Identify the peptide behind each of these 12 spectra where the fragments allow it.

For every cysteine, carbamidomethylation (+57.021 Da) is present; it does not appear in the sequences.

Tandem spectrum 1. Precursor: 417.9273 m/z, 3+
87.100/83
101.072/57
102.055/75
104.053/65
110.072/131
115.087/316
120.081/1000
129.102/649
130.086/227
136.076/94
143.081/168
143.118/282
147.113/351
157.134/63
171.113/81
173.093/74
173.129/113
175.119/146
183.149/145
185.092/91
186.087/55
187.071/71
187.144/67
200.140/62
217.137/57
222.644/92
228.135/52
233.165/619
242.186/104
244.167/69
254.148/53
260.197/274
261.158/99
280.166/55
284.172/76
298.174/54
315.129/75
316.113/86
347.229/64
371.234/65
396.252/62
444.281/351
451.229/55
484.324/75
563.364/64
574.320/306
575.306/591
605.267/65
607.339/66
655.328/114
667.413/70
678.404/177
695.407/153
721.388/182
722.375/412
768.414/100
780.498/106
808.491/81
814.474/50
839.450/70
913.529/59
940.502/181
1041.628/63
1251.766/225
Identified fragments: imm. E (102.055), y1-H2O (129.102), y1-NH3 (130.086), y1 (147.113), a2 (183.149), y4^2+ (222.644), y2-H2O (242.186), y2 (260.197), y3 (347.229), y4 (444.281), b6-NH3 (607.339), a7 (667.413), b7 (695.407), a8 (780.498), b8 (808.491), y8 (814.474), y9 (913.529), y10 (1041.628), precursor (1251.766)
Peptide call: PIKVGEALPSIK
Confidence in the match: almost certain, 99%
Alternative assignments: none close
Bond coverage: 8 of 11 | Source protein: Peroxiredoxin-5 (NEMVEDRAFT_v1g211830, A7SG98) | Neutral mass: 1250.760 Da | Residues whose order the peaks leave open: P1-I2, G5-A7

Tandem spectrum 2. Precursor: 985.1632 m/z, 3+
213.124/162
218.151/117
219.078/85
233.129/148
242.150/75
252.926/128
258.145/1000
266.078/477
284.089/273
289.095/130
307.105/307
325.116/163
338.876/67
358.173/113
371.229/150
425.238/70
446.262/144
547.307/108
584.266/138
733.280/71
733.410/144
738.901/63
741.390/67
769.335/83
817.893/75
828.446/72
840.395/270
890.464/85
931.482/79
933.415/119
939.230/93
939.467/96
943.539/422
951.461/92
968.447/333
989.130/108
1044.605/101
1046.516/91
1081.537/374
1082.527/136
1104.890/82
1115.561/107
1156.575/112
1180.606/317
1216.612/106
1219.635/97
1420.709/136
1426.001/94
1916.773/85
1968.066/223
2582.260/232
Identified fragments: y2 (218.151), b3 (258.145), int. TQQ (358.173), b4 (371.229), y4 (446.262), int. PGNTVD (584.266), y7 (840.395), y15-H2O^2+ (890.464), y8 (968.447), y9 (1081.537), b12 (1156.575), y10 (1180.606)
Peptide call: SAVLPGNTVDMAFLTQQVIQCAYDIAK
Confidence in the match: highly likely, 90%
Alternative assignments: none close
Bond coverage: 9 of 26 | Source protein: Arf-GAP domain-containing protein (NEMVEDRAFT_v1g241184, A7RWJ1) | Neutral mass: 2952.468 Da | Residues whose order the peaks leave open: S1-V3, P5-A12, F13-Q17, C21-Y23, D24-I25, A26-K27

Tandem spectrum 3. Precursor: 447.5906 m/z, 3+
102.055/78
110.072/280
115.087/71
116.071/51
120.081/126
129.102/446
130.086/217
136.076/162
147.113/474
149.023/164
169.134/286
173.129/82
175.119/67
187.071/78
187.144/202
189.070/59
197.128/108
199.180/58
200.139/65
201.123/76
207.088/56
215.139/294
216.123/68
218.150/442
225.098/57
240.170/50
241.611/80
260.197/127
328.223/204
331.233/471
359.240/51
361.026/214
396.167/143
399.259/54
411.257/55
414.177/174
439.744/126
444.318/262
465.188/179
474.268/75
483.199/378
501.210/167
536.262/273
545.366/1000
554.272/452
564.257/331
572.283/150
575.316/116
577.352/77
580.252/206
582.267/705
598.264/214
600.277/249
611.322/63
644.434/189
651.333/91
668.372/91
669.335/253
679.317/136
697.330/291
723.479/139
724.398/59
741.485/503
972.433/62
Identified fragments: a1 (102.055), imm. H (110.072), imm. F (120.081), y1-H2O (129.102), y1-NH3 (130.086), y1 (147.113), int. VP-CO (169.134), int. TL-CO (187.144), int. VP (197.128), y2-H2O (200.139), y2-NH3 (201.123), int. HS-H2O (207.088), int. TL (215.139), y2 (218.150), int. HS (225.098), int. TLL (328.223), y3 (331.233), b3-H2O (396.167), int. TLLA (399.259), int. PVTL (411.257), b3 (414.177), y4 (444.318), b4-H2O (483.199), b4 (501.210), y5 (545.366), a5 (572.283), b5-H2O (582.267), b5 (600.277), y6 (644.434), a6 (669.335), b6-H2O (679.317), b6 (697.330), y7-H2O (723.479), y7 (741.485)
Peptide call: EFHSVPVTLLAK
Confidence in the match: almost certain, 99%
Alternative assignments: none close
Bond coverage: 9 of 11 | Source protein: G-protein coupled receptors family 1 profile domain-containing protein (NEMVEDRAFT_v1g244471, A7SDA7) | Neutral mass: 1339.750 Da | Residues whose order the peaks leave open: E1-H3

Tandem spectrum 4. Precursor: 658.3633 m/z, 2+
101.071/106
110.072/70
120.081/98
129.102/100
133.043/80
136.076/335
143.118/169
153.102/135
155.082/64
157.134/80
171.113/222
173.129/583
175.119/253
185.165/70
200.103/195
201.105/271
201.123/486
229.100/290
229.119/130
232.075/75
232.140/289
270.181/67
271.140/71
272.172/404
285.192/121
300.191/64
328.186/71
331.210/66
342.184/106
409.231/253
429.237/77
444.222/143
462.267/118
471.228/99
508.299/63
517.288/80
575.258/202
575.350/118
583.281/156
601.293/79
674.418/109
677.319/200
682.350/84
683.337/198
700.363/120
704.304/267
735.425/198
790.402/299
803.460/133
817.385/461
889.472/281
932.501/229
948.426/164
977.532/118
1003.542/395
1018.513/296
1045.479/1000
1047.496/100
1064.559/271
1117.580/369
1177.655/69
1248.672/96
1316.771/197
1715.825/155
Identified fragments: a2 (101.071), y1 (175.119), b3 (200.103), y4 (462.267), y5 (575.350), y6 (674.418), y7 (803.460), y8 (932.501), y9 (1003.542)
Peptide call: AGAIAEEVLSSIR
Confidence in the match: highly likely, 90%
Alternative assignments: none close
Bond coverage: 8 of 12 | Source protein: ABC-type xenobiotic transporter (NEMVEDRAFT_v1g237874, A7RFK3) | Neutral mass: 1314.712 Da | Residues whose order the peaks leave open: A1-A3, S10-I12

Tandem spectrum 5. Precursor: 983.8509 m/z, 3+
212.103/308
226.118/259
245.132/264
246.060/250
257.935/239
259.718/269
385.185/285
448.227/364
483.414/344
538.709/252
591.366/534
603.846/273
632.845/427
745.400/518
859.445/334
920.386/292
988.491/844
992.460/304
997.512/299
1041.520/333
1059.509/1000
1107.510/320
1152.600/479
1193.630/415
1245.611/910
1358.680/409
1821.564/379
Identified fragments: int. PQ (226.118), int. MI (245.132), y3 (448.227), b6 (591.366), b12^2+ (632.845), y6 (745.400), y7 (859.445), y8 (988.491), y9-H2O (1041.520), y9 (1059.509), y10 (1245.611), y11 (1358.680)
Peptide call: ALLHGVPQGFMIVLDLWAENSPIWSR
Confidence in the match: highly likely, 90%
Alternative assignments: none close
Bond coverage: 9 of 25 | Source protein: Alpha-N-acetylglucosaminidase (NEMVEDRAFT_v1g89359, A7RQ06) | Neutral mass: 2948.531 Da | Residues whose order the peaks leave open: A1-V6, P7-I12, V13-D15, S21-I23, W24-R26

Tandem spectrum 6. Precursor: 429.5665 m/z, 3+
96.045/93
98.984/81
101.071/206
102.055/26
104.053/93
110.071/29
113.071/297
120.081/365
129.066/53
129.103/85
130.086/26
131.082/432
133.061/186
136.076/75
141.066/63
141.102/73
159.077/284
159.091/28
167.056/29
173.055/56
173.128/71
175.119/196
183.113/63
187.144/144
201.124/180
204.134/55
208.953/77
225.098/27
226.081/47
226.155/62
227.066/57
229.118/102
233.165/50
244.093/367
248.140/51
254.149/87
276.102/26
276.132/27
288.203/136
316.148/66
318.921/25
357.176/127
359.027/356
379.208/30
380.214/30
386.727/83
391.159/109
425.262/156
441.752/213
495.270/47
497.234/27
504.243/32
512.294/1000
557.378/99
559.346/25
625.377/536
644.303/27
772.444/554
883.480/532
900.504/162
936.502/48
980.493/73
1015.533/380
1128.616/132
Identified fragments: imm. Q (101.071), imm. H (110.071), imm. F (120.081), a2 (131.082), b2-H2O (141.066), b2 (159.077), int. IS-CO (173.128), y1 (175.119), int. IS-H2O (183.113), int. IS (201.124), int. SH (225.098), int. LD (229.118), int. DQ (244.093), y4-NH3^2+ (248.140), b3-H2O (254.149), int. QF (276.132), y2 (288.203), int. LDQ (357.176), y6^2+ (386.727), int. DQF (391.159), y3 (425.262), y7-H2O^2+ (441.752), y4-NH3 (495.270), b5-H2O (497.234), int. LDQF (504.243), y4 (512.294), y5 (625.377), b6-H2O (644.303), y6 (772.444), y7-NH3 (883.480), y7 (900.504), y8 (1015.533), y9 (1128.616)
Peptide call: GTLDQFISHLR
Confidence in the match: almost certain, 99%
Alternative assignments: none close
Bond coverage: 9 of 10 | Source protein: DUF885 domain-containing protein (NEMVEDRAFT_v1g203154, A7RWF4) | Neutral mass: 1285.678 Da | Residues whose order the peaks leave open: G1-T2

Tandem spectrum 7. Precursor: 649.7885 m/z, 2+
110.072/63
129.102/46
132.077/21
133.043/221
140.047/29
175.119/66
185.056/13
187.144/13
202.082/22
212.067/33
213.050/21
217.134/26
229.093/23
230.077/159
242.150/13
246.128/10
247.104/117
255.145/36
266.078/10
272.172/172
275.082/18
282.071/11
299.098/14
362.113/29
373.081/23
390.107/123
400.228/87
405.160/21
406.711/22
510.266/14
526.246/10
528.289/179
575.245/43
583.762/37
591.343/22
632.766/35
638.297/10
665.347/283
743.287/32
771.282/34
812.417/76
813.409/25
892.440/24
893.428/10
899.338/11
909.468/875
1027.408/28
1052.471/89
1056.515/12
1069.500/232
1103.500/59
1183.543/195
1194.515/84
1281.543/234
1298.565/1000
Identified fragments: imm. H (110.072), imm. C(cam) (133.043), y1 (175.119), a2 (202.082), b2-H2O (212.067), b2-NH3 (213.050), b2 (230.077), y2-NH3 (255.145), y2 (272.172), int. NC (275.082), a3 (362.113), b3-NH3 (373.081), b3 (390.107), y3 (400.228), int. CPF (405.160), y6^2+ (406.711), y4 (528.289), y9-NH3^2+ (583.762), y5 (665.347), b6 (771.282), y6 (812.417), y7-NH3 (892.440), b7 (899.338), y7 (909.468), b8 (1027.408), y8-NH3 (1052.471), y8 (1069.500), y9 (1183.543), precursor (1298.565)
Peptide call: DNCPFHQQPR
Confidence in the match: almost certain, 99%
Alternative assignments: none close
Bond coverage: 9 of 9 | Source protein: Uncharacterized protein (NEMVEDRAFT_v1g236715, A7RX67) | Neutral mass: 1297.562 Da | Residues whose order the peaks leave open: none

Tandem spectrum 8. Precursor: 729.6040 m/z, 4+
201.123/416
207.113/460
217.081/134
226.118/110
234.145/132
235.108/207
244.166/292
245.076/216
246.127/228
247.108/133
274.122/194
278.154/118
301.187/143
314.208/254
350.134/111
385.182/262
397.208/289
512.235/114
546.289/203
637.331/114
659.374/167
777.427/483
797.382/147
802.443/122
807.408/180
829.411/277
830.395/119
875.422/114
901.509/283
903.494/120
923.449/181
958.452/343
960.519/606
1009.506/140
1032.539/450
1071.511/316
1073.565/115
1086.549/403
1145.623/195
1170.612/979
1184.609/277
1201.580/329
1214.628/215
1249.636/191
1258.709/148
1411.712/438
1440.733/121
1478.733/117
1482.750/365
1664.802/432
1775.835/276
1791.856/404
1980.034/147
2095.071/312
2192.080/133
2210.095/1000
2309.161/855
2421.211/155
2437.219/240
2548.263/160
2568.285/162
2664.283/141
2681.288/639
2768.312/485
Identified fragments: a2 (207.113), int. DE-CO (217.081), y2 (234.145), b2 (235.108), int. DE (245.076), b3 (350.134), y3 (397.208), y4 (512.235), y7 (829.411), y24^3+ (923.449), y8 (958.452), y9 (1086.549), y10 (1201.580), y12 (1411.712), y13 (1482.750), y17 (1980.034), y18 (2095.071), y19-H2O (2192.080), y19 (2210.095), y20 (2309.161), y21 (2437.219), y22-H2O (2548.263), y23 (2681.288), y24 (2768.312)
Peptide call: FSDEQVDDILRDAPIDKEGFLDYSK
Confidence in the match: almost certain, 99%
Alternative assignments: none close
Bond coverage: 17 of 24 | Source protein: EF-hand domain-containing protein (NEMVEDRAFT_v1g240868, A7RUY1) | Neutral mass: 2914.387 Da | Residues whose order the peaks leave open: I9-D12, P14-I15, G19-L21, S24-K25

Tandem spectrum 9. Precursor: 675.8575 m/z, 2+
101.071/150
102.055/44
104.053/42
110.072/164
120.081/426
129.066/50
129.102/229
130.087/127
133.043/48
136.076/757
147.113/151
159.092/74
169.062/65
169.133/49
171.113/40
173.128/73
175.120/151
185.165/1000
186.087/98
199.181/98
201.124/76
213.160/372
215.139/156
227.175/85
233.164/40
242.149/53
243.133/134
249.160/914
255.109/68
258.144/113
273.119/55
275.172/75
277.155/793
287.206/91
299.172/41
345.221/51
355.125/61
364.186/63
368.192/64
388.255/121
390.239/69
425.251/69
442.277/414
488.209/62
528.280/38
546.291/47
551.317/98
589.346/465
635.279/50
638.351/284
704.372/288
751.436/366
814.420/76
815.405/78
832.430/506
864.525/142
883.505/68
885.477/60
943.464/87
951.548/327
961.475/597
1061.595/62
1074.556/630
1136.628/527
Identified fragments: imm. Q (101.071), imm. E (102.055), imm. F (120.081), imm. Y (136.076), int. GI (171.113), y1 (175.120), int. LL-CO (199.181), int. LE-CO (215.139), int. LL (227.175), int. LE (243.133), a2 (249.160), b2 (277.155), y3 (345.221), b3 (390.239), y4-NH3 (425.251), y4 (442.277), y5 (589.346), y6 (704.372), y7-H2O (814.420), y7-NH3 (815.405), y7 (832.430), y8-H2O (943.464), y8 (961.475), y9 (1074.556)
Peptide call: YLLEQDFPGIR
Confidence in the match: almost certain, 99%
Alternative assignments: none close
Bond coverage: 8 of 10 | Source protein: Uncharacterized protein (NEMVEDRAFT_v1g158412, A7RGP8) | Neutral mass: 1349.700 Da | Residues whose order the peaks leave open: Y1-L2, G9-I10

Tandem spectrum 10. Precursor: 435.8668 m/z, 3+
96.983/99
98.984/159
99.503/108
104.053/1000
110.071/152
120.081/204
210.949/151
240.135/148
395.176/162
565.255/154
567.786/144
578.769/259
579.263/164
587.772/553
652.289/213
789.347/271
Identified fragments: imm. M (104.053), imm. H (110.071), y7^2+ (395.176), y5 (565.255), y11-H2O^2+ (578.769), y11-NH3^2+ (579.263), y11^2+ (587.772), y6 (652.289), y7 (789.347)
Peptide call: MGSLQHSSSSER
Confidence in the match: highly likely, 90%
Alternative assignments: none close
Bond coverage: 4 of 11 | Source protein: ShKT domain-containing protein (NEMVEDRAFT_v1g239871, A7RPY1) | Neutral mass: 1304.579 Da | Residues whose order the peaks leave open: G2-Q5, S8-R12

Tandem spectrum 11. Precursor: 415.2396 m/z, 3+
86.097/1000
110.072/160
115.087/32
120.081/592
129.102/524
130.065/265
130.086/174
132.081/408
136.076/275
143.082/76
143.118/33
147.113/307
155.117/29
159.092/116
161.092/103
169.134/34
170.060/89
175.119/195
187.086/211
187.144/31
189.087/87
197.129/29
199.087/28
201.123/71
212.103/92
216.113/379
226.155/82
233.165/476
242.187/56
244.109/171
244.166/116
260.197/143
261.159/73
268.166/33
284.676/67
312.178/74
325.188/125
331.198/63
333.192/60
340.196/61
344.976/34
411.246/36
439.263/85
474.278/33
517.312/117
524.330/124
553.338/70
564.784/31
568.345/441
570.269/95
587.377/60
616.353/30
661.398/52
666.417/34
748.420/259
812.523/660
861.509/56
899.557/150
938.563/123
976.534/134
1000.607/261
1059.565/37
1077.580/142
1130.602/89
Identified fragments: imm. L/I (86.097), y1-H2O (129.102), y1-NH3 (130.086), y1 (147.113), imm. W (159.092), y3^2+ (187.144), a2 (216.113), y2-H2O (242.187), b2 (244.109), y2 (260.197), int. PKDVI (553.338), y5 (587.377), int. PKDVIL (666.417), y7 (812.523), y8 (899.557), y9 (1000.607)
Peptide call: GWTSPKDVILK
Confidence in the match: highly likely, 95%
Alternative assignments: none close
Bond coverage: 7 of 10 | Source protein: aconitate hydratase (NEMVEDRAFT_v1g179073, A7RKR4) | Neutral mass: 1242.697 Da | Residues whose order the peaks leave open: G1-W2, P5-K6, D7-V8

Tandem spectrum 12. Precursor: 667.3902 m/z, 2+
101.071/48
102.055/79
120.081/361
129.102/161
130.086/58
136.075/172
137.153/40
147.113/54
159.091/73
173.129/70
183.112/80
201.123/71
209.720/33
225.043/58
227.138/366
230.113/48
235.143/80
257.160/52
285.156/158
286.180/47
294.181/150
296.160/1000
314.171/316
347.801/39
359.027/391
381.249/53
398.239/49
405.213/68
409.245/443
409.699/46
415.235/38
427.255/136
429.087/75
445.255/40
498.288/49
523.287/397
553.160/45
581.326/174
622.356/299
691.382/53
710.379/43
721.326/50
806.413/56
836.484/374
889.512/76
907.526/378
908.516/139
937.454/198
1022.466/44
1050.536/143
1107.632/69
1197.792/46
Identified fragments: nothing assigned
Peptide call: unidentified
Neutral mass: 1332.766 Da

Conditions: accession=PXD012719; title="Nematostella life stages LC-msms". The biological source of the sample is Nematostella vectensis. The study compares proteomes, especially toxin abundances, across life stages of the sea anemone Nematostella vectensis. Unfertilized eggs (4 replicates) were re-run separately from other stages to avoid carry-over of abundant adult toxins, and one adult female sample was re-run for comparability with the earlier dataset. Digestion was done with trypsin. Instrument: Q Exactive. The software merged each recognised isotope cluster into one peak at charge 1.